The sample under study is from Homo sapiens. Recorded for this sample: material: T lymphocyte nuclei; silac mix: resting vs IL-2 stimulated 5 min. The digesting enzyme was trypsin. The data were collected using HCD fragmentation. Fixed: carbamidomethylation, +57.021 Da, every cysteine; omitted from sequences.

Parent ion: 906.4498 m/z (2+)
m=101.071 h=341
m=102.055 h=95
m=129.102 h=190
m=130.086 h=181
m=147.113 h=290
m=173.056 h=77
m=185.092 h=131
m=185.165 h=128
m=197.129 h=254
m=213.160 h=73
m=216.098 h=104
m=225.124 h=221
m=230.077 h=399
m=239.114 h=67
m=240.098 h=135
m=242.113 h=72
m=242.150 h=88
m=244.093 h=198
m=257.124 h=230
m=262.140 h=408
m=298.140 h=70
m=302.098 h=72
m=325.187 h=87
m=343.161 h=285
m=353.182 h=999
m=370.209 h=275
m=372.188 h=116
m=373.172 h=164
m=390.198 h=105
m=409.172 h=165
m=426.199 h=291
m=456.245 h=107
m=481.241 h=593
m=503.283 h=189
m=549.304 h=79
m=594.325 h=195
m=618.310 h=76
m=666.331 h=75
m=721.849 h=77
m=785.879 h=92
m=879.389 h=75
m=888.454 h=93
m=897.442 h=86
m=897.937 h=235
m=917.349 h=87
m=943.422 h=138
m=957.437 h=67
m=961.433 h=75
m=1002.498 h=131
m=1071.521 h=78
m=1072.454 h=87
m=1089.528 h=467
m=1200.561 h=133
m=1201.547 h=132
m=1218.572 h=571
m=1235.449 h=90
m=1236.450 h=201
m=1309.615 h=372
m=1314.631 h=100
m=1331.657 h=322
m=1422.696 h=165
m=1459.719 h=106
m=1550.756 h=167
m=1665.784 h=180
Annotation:
| m/z | ion |
|---|---|
| 101.071 | imm. Q |
| 102.055 | imm. E |
| 129.102 | y1-H2O |
| 130.086 | y1-NH3 |
| 147.113 | y1 |
| 197.129 | a2 |
| 216.098 | int(QD-CO) |
| 225.124 | b2 |
| 242.150 | int(IQ) |
| 244.093 | int(QD) |
| 257.124 | int(QQ) |
| 262.140 | y2 |
| 325.187 | a3 |
| 353.182 | b3 |
| 370.209 | int(IQQ) |
| 372.188 | y3-H2O |
| 373.172 | y3-NH3 |
| 390.198 | y3 |
| 481.241 | b4 |
| 503.283 | y4 |
| 594.325 | b5 |
| 618.310 | y5 |
| 666.331 | y11^2 |
| 721.849 | y12-NH3^2 |
| 785.879 | y13-NH3^2 |
| 888.454 | y7 |
| 897.442 | precursor-H2O^2 |
| 897.937 | precursor-NH3^2 |
| 1002.498 | y8 |
| 1071.521 | y9-H2O |
| 1089.528 | y9 |
| 1200.561 | y10-H2O |
| 1201.547 | y10-NH3 |
| 1218.572 | y10 |
| 1309.615 | b11 |
| 1314.631 | y11-NH3 |
| 1331.657 | y11 |
| 1422.696 | b12 |
| 1459.719 | y12 |
| 1550.756 | b13 |
| 1665.784 | b14 |
Possible peptides:
- [Gln->pyro-Glu]-QIQQLESNNRDLQDK (99%)
Modifications: cyclisation to pyroglutamate on the N-terminus; Elemental formula: C74H122N24O29; Calculated mass: 1810.8810 Da; Mass error: +2.3 ppm; Share of listed intensity explained: 75%; Backbone bonds with an ion: 12 of 14; Neutral mass: 1810.885 Da